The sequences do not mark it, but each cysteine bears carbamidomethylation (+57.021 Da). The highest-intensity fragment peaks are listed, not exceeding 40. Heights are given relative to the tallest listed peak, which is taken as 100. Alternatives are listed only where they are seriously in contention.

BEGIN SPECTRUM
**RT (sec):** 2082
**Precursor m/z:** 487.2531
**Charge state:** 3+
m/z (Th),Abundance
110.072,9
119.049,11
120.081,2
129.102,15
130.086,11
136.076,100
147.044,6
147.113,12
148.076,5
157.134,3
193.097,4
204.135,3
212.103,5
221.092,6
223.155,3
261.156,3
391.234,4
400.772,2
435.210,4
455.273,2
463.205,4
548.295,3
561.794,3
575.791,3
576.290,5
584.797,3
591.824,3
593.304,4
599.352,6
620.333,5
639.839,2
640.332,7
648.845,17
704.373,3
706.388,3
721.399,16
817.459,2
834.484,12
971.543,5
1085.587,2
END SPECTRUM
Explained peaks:
  147.11 y1
  391.23 y3
  721.40 y6
  834.48 y7
  971.54 y8
  1085.59 y9
  591.82 y10^2+
  620.33 y11^2+
  648.85 y12^2+
  221.09 b2
  129.10 y1-H2O
  130.09 y1-NH3
  704.37 y6-NH3
  817.46 y7-NH3
  639.84 y12-H2O^2+
  640.33 y12-NH3^2+
  193.10 a2
  212.10 internal-PN
  110.07 Imm-H
  120.08 Imm-F
  136.08 Imm-Y
Sequence: YGGPNHISRSPFK (0.99)
Mods: none
Theoretical neutral mass: 1458.7368 Da
Precursor mass error: +0.5 ppm
Intensity explained: 76%
Backbone bonds with an ion: 9 of 12
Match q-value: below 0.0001
Protein match: Filamin-B (Flnb, Q80X90)
Measured neutral mass: 1458.737 Da
Order not shown by the fragments: S8-S10, P11-F12

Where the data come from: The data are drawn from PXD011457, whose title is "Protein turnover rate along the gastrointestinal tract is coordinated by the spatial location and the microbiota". Source species: Mus musculus. The sample was digested using trypsin. The experiment used HCD for fragmentation.